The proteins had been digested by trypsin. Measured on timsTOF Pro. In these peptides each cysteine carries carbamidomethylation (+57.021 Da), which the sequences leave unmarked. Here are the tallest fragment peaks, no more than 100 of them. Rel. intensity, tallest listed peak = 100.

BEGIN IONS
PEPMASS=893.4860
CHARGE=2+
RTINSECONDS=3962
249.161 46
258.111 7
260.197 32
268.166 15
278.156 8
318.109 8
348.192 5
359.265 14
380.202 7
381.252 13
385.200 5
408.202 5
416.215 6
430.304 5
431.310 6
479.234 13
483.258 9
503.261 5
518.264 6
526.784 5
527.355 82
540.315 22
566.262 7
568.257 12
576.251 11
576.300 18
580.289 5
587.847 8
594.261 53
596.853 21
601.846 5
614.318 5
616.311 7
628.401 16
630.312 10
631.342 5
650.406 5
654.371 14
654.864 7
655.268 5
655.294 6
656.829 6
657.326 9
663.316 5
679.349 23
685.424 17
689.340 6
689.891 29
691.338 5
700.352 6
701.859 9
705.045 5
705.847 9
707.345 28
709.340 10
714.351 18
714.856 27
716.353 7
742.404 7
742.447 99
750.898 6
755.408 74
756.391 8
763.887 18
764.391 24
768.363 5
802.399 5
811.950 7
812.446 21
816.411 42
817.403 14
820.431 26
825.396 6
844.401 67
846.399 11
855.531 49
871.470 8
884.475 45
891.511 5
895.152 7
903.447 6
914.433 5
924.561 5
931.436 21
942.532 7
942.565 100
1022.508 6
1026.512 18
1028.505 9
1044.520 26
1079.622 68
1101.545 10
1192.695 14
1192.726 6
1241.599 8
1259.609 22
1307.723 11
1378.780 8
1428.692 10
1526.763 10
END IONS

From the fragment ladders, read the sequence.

The precursor sits at m/z 893.4860 with charge 2+, so the neutral mass is 1784.957 Da.

y series read C-terminus first; origin at water plus a proton (19.018):
y2 260.197: +241.179 = a gap (could be K + L/I, in either order)
y3 359.265: +99.068 = V
y4 430.304: +71.039 = A
y5 527.355: +97.051 = P
y6 628.401: +101.046 = T
y7 685.424: +57.023 = G
y8 742.447: +57.023 = G
y9 855.531: +113.084 = L/I
y10 942.565: +87.034 = S
y11 1079.622: +137.057 = H
y12 1192.695: +113.073 = L/I
y13 1307.723: +115.028 = D
y14 1378.780: +71.057 = A
Step from the final y ion to the whole peptide (MH+): 407.18 = unidentified residues

b series from the N-terminal end, starting value H+ (1.007):
b? 408.202: +407.195 = unidentified residues
b? 479.234: +71.032 = A
b? 594.261: +115.027 = D
b? 707.345: +113.084 = L/I
b? 844.401: +137.056 = H
b? 931.436: +87.035 = S
b? 1044.520: +113.084 = L/I
b? 1101.545: +57.025 = G
b? 1259.609: +158.064 = a gap (could be A + S, or G + T, in either order)
b? 1526.763: +267.154 = unidentified residues
MH+ less water exceeds the last b ion by 241.19, corresponding to a gap (could be K + L/I, in either order)

Putting the steps together: [gap 407.195]ADLHSLGGTPAV[gap 241.179]. This is not a full sequence. Leu and Ile weigh the same, so both are written L.

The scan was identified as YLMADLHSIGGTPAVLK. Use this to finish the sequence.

YLM weighs 407.188, for the gap of 407.195.
LK weighs 241.179, for the gap of 241.179.
Total: 1784.949 Da calculated, 1784.957 Da from the precursor.

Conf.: 0.99
Marked peaks: 260.197 (y2), 359.265 (y3), 430.304 (y4), 527.355 (y5), 628.401 (y6), 685.424 (y7), 742.447 (y8), 855.531 (y9), 942.565 (y10), 1079.622 (y11), 540.315 (y11(2+)), 1192.695 (y12), 596.853 (y12(2+)), 1307.723 (y13), 654.371 (y13(2+)), 1378.780 (y14), 689.891 (y14(2+)), 755.408 (y15(2+)), 811.950 (y16(2+)), 408.202 (b3), 479.234 (b4), 594.261 (b5), 707.345 (b6), 844.401 (b7), 931.436 (b8), 1044.520 (b9), 1101.545 (b10), 1259.609 (b12), 630.312 (b12(2+)), 714.351 (b14(2+)), 1526.763 (b15), 763.887 (b15(2+)), 820.431 (b16(2+)), 924.561 (y10-H2O), 587.847 (y12-H2O(2+)), 576.251 (b5-H2O), 689.340 (b6-H2O), 1026.512 (b9-H2O), 1241.599 (b12-H2O), 249.161 (a2), 380.202 (a3), 566.262 (a5), 679.349 (a6), 816.411 (a7), 903.447 (a8), 884.475 (parent-H2O(2+)), 268.166 (PAV internal), 318.109 (MAD internal), 381.252 (PAVL internal), 714.856 (b14(2+)+i), 764.391 (b15(2+)+i)